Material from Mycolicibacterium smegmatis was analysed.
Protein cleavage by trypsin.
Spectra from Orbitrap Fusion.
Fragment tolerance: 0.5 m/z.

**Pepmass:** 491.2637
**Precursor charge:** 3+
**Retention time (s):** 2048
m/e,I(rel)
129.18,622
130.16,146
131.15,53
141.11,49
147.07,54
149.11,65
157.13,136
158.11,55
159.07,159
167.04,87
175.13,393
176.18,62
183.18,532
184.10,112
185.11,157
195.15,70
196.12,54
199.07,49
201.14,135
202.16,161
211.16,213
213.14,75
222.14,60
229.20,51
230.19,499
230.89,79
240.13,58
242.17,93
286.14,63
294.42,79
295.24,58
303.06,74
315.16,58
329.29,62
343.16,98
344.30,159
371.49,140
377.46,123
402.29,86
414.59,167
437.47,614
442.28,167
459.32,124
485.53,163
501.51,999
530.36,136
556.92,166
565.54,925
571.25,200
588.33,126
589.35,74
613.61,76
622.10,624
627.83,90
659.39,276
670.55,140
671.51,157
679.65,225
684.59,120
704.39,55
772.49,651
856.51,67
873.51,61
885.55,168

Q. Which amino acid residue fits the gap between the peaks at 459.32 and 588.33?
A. gap=129.01; residue=glutamate (E); residue mass=129.04

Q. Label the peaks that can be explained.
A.
- y8++, 501.51
- y9++, 565.54
- y10++, 622.10
- y7++, 437.47
- y1+, 175.13
- y11++, 679.65
- y4-NH3+, 442.28
- parent-H2O+++, 485.53
- a2+, 202.16
- imm(W), 159.07
- y6++, 344.30
- y1-H2O+, 157.13
- y5+, 588.33
- y4+, 459.32
- y9+++, 377.46
- b3+, 343.16
- b2-NH3+, 213.14
- y7+, 873.51
- a3+, 315.16

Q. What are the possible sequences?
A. {"NDLKQWVEAGRR": 0.99}

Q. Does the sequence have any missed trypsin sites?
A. Uncut after K4 and R11; total 2.

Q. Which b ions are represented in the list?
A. b3.

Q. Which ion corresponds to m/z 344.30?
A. m/z 344.30 represents y6++, namely the last 6 residues (VEAGRR), charge 2+.

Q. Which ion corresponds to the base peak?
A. That's y8++ at m/z 501.51, in other words the last 8 residues (QWVEAGRR), charge 2+.